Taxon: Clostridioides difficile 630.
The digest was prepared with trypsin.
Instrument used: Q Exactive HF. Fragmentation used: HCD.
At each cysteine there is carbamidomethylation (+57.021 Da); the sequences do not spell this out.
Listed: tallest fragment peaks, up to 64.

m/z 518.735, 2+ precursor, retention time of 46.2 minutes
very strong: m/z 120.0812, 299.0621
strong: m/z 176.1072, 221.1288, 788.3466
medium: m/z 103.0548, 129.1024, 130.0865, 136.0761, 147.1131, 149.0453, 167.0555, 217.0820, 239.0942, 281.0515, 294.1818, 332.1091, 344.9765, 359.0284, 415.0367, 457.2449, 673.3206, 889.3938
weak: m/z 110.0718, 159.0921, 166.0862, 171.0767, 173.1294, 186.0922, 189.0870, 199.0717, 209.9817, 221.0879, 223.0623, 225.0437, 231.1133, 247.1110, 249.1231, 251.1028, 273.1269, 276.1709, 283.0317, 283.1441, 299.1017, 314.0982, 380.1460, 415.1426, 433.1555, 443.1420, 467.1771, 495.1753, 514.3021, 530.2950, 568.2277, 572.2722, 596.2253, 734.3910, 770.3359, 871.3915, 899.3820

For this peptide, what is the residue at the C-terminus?
Lysine (K)

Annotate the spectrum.
  147.1131 y1
  294.1818 y2
  457.2449 y3
  572.2722 y4
  673.3206 y5
  788.3466 y6
  889.3938 y7
  249.1231 b2
  129.1024 y1-H2O
  130.0865 y1-NH3
  276.1709 y2-H2O
  770.3359 y6-H2O
  871.3915 y7-H2O
  231.1133 b2-H2O
  221.1288 a2
  189.0870 internal TD-CO
  199.0717 internal TD-H2O
  217.0820 internal TD
  314.0982 internal DTD-H2O
  332.1091 internal DTD
  380.1460 internal TDY
  433.1555 internal TDTD
  495.1753 internal DTDY
  120.0812 F immonium
  136.0761 Y immonium

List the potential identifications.
1. FTDTDYFK (99%)

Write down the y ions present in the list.
y1, y2, y3, y4, y5, y6 and y7.